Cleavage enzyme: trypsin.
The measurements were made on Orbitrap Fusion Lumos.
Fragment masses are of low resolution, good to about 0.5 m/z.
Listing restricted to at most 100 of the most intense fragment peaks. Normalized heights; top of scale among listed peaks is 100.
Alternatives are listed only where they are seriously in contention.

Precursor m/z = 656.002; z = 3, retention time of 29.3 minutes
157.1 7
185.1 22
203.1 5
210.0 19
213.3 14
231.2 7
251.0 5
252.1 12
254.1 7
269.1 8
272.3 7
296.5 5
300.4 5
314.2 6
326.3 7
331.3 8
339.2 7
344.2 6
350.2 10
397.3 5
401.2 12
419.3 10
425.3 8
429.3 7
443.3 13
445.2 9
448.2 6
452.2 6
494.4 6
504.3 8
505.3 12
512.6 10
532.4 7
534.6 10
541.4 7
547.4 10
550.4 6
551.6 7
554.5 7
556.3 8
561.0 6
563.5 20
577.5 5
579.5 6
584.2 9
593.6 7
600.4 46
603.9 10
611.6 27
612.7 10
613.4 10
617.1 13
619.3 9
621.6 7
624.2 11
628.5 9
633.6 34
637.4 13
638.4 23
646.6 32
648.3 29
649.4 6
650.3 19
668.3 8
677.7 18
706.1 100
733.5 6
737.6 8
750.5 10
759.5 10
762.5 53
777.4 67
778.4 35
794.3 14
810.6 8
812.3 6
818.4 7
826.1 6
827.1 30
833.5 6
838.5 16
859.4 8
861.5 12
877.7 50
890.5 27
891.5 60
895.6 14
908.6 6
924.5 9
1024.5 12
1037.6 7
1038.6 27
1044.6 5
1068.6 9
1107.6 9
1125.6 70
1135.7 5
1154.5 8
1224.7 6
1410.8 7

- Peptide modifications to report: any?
  Yes, report carbamidomethylation on H12.

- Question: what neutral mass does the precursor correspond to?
  Computed: 1964.984 Da. Method: (m/z − 1.00728) × 3.

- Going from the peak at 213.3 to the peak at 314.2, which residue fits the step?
  That is a gap of 100.9, so it matches threonine (T) (residue mass 101.0).

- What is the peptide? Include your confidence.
  VLTELGEVTETH[+57.0215]PGEAAR (probable)

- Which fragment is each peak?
  706.1: y13++ | 1125.6: y10+ | 777.4: y7-NH3+ | 762.5: y14++ | 877.7: y16++ | 600.4: y6+ | 778.4: y7-NH3+ iso1 | 827.1: y15++ | 563.5: y10++ | 650.3: precursor-H2O+++ | 677.7: y12++ | 895.6: y8+ | 213.3: b2+ | 794.3: y7+ | 443.3: b4+ | 1024.5: y9+ | 252.1: y5++ | 613.4: b6+ | 603.9: y11-H2O++ | 1107.6: y10-H2O+ | 556.3: b5+ | 425.3: b4-H2O+ | 429.3: y4-NH3+ | 1410.8: y13+ | 1224.7: y11+ | 314.2: b3+

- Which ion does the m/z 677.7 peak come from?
  The signal at m/z 677.7 is annotated y12++: the last 12 residues (EVTETHPGEAAR), charge 2+.

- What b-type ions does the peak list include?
  b2, b3, b4, b5 and b6.